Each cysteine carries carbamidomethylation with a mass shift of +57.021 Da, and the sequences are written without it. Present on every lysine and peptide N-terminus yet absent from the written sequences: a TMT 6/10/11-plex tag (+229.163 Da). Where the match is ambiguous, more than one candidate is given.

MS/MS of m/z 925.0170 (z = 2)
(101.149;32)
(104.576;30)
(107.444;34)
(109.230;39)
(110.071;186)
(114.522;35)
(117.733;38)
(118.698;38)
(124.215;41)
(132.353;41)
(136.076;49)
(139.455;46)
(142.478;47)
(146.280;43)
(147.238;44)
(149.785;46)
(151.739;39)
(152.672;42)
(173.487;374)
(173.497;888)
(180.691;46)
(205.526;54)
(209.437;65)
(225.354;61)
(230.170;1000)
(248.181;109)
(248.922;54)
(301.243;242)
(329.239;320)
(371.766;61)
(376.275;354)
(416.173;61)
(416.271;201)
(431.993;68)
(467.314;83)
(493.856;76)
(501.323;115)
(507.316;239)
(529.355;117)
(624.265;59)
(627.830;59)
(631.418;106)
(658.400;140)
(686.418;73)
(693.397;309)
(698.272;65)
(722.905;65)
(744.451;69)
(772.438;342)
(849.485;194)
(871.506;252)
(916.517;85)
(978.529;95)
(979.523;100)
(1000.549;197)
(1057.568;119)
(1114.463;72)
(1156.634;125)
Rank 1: VSLENVEGVWMK
Assignment confidence: 99%
Formula: C78[13C]8H139N17[15N]2O23S; Calculated monoisotopic mass: 1848.0221 Da; Mass error: -1.4 ppm; Matched intensity: 53%; Measured neutral mass: 1848.019 Da
What each peak is: 376.275 is y1, 507.316 is y2, 693.397 is y3, 849.485 is y5, 978.529 is y6, 329.239 is b1, 416.271 is b2, 529.355 is b3, 658.400 is b4, 772.438 is b5, 871.506 is b6, 1000.549 is b7, 1057.568 is b8, 1156.634 is b9, 301.243 is a1, 230.170 is intact tag

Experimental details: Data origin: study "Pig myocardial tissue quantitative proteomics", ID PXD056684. Origin (species): Sus scrofa domesticus. Sample conditions: strain: Large White; material: myocardial tissue. enzyme=trypsin. Precursors were fragmented using HCD; instrument: Orbitrap Fusion.